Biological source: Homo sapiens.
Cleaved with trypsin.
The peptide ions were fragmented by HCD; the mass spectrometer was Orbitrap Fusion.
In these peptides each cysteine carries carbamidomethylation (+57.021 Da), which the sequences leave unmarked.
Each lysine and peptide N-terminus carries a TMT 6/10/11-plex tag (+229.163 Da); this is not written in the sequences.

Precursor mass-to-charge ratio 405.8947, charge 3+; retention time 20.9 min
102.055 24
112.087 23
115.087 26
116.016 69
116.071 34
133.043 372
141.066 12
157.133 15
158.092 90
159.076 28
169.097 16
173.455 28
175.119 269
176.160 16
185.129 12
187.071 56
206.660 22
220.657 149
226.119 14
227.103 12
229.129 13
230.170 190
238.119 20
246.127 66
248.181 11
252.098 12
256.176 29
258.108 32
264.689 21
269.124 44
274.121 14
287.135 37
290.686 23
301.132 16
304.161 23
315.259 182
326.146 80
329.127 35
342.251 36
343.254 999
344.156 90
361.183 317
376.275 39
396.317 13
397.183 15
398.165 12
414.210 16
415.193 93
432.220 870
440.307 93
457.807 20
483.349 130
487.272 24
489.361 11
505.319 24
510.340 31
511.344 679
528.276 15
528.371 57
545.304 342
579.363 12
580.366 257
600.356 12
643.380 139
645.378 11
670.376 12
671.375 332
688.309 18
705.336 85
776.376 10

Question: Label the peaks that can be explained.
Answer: 175.119 (y1), 304.161 (y2), 361.183 (y3), 432.220 (y4), 545.304 (y5), 705.336 (y6), 776.376 (y7), 343.254 (b1), 440.307 (b2), 511.344 (b3), 671.375 (b4), 158.092 (y1-NH3), 287.135 (y2-NH3), 344.156 (y3-NH3), 414.210 (y4-H2O), 415.193 (y4-NH3), 528.276 (y5-NH3), 688.309 (y6-NH3), 315.259 (a1), 483.349 (a3), 643.380 (a4), 157.133 (int(IA-CO)), 159.076 (int(GE-CO)), 169.097 (int(PA)), 185.129 (int(IA)), 187.071 (int(GE)), 246.127 (int(CI-CO)), 258.108 (int(AGE)), 274.121 (int(CI)), 329.127 (int(PAC)), 102.055 (Imm-E), 112.087 (Imm-R-NH3), 133.043 (Imm-C(cam)), 230.170 (tag ion)

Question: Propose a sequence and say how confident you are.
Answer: IPACIAGER (confidence 99%)

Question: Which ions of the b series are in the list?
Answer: b1, b2, b3 and b4.

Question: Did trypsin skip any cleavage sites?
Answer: No site was missed.

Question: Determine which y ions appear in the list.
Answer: y1, y2, y3, y4, y5, y6 and y7.

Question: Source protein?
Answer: Neutrophil defensin 3 (DEFA3, P59666), residues 70 to 78 (other genes whose proteins hold it: 1).